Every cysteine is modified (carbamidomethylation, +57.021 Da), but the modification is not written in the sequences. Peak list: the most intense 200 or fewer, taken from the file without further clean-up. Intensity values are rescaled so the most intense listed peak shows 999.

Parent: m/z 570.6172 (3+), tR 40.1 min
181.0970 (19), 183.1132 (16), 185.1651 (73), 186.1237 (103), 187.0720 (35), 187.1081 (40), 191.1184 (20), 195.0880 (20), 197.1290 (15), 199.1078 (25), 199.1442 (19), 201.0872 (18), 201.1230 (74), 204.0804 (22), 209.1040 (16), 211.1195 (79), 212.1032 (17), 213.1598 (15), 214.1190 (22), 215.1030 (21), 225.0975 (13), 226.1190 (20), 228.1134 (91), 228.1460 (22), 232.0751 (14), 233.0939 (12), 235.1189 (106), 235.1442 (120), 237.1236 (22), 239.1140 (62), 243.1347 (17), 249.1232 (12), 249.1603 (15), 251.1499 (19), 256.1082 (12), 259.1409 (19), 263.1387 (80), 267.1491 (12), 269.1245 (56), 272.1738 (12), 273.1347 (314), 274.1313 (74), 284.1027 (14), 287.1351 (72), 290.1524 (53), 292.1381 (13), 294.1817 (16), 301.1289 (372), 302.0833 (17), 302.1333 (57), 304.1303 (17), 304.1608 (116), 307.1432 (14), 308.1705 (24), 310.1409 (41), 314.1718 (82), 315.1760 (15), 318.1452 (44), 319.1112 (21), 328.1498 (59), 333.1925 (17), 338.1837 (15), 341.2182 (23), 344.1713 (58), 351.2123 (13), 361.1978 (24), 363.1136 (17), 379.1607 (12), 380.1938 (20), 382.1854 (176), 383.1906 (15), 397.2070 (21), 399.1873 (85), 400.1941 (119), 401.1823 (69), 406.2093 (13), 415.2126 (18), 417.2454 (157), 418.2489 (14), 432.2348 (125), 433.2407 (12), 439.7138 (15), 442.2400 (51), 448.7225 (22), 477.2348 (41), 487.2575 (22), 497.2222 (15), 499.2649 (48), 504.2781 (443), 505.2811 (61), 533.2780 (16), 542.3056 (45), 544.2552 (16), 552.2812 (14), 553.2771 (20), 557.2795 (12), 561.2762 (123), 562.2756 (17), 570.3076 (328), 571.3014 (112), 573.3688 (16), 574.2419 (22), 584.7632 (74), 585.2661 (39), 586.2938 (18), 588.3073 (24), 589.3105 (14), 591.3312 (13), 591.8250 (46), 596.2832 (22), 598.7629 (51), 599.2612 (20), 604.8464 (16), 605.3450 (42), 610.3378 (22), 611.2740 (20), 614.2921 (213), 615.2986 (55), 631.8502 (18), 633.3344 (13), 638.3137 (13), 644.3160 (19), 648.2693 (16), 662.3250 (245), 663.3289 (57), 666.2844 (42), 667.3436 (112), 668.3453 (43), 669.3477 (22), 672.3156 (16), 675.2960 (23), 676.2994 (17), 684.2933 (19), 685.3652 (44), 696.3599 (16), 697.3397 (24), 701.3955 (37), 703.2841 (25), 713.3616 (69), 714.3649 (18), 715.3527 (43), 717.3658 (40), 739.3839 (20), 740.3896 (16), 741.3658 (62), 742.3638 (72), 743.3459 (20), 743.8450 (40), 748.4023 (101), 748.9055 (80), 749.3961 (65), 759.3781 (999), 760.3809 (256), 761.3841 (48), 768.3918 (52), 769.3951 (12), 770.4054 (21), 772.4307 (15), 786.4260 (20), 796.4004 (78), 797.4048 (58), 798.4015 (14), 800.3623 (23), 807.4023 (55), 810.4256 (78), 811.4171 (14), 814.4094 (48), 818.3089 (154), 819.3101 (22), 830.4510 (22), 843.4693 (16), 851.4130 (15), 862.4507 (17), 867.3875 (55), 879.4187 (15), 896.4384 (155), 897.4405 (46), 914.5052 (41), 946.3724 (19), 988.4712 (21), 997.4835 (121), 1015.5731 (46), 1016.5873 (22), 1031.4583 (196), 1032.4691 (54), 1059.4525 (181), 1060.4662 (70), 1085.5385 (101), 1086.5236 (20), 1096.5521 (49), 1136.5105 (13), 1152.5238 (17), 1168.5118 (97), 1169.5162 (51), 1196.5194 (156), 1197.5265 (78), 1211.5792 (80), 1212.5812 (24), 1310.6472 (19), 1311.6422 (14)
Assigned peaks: y2+ at 361.1978, y3+ at 432.2348, y4+ at 561.2762, y5+ at 662.3250, y6+ at 759.3781, y6++ at 380.1938, y7+ at 896.4384, y7++ at 448.7225, y8+ at 997.4835, y9+ at 1096.5521, y10+ at 1211.5792, y11+ at 1310.6472, b2+ at 301.1289, b3+ at 400.1941, b4+ at 499.2649, b5+ at 614.2921, b6+ at 713.3616, b7+ at 814.4094, y2-NH3+ at 344.1713, y3-NH3+ at 415.2126, y4-NH3+ at 544.2552, y5-H2O+ at 644.3160, y6-H2O+ at 741.3658, y7-H2O++ at 439.7138, y12-H2O++ at 696.3599, b3-H2O+ at 382.1854, b5-H2O+ at 596.2832, b7-H2O+ at 796.4004, a2+ at 273.1347, a5+ at 586.2938, a6+ at 685.3652, PT-H2O internal at 181.0970, VT-H2O internal at 183.1132, VD-CO internal at 187.1081, PT internal at 199.1078, VV internal at 199.1442, EA internal at 201.0872, VT internal at 201.1230, TH-CO internal at 211.1195, VD internal at 215.1030, HP internal at 235.1189, YV-CO internal at 235.1442, TH internal at 239.1140, YV internal at 263.1387, TEA internal at 302.1333, PTE-H2O internal at 310.1409, VVD internal at 314.1718, PTE internal at 328.1498, VTH internal at 338.1837, PTEA internal at 399.1873, YVVD internal at 477.2348, PTEAW internal at 585.2661, VVD internal M+1 at 315.1760, b3-H2O+ M+1 at 383.1906, y3+ M+1 at 433.2407, y4+ M+1 at 562.2756, b5+ M+1 at 615.2986, y5+ M+1 at 663.3289, b6+ M+1 at 714.3649, y6+ M+1 at 760.3809, y6+ M+2 at 761.3841, b7-H2O+ M+1 at 797.4048, b7-H2O+ M+2 at 798.4015, y7+ M+1 at 897.4405, y10+ M+1 at 1212.5812, y11+ M+1 at 1311.6422
Peptide candidates:
- HYVVDVTHPTEAWR	confident
Molecular formula: C78H112N22O22
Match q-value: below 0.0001
Protein match: Transmembrane protein (LMXM_26_0440, E9AY26)
Position in protein: 292-305

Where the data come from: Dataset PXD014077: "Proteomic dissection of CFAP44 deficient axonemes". The biological source of the sample is Leishmania mexicana MHOM/GT/2001/U1103. The protease here was trypsin. Spectra were acquired by HCD fragmentation; the instrument was Q Exactive.